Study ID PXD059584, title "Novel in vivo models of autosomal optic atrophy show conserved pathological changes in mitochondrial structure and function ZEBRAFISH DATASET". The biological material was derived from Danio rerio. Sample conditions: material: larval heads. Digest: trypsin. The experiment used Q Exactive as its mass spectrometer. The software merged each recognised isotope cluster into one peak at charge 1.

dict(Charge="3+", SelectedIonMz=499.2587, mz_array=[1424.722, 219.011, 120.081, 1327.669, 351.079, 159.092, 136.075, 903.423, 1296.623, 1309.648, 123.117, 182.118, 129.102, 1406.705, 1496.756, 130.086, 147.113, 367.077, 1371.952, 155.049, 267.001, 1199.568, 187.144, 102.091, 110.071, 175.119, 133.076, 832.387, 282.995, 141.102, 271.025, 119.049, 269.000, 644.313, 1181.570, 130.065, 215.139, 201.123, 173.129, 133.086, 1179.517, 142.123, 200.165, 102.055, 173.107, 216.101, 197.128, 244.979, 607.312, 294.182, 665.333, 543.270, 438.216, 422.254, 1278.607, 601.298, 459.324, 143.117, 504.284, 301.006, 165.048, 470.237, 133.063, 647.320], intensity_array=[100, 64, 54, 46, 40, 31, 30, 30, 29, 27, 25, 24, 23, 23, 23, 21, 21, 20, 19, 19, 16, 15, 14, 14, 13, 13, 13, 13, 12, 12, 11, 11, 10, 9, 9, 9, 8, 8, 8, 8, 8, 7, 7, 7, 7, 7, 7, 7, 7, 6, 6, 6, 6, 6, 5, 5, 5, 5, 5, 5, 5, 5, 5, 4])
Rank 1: APNLLNIELFWK with a calcium ion in place of two protons (+37.947 Da) (unlocalised)
Reliability: 25%
Close rivals: ETWARSLLDEFK with an M+1 precursor (5%); another sequence or form (70%)
Different peptides fit this precursor.
Measured neutral mass: 1494.754 Da
Matched peaks under the best match:
ion	m/z
y1	147.113
y9++	607.312
y10	1327.669
y11	1424.722
b8	903.423
y1-H2O	129.102
y1-NH3	130.086
y10-H2O	1309.648
y11-H2O	1406.705
a2	141.102
F immonium	120.081
W immonium	159.092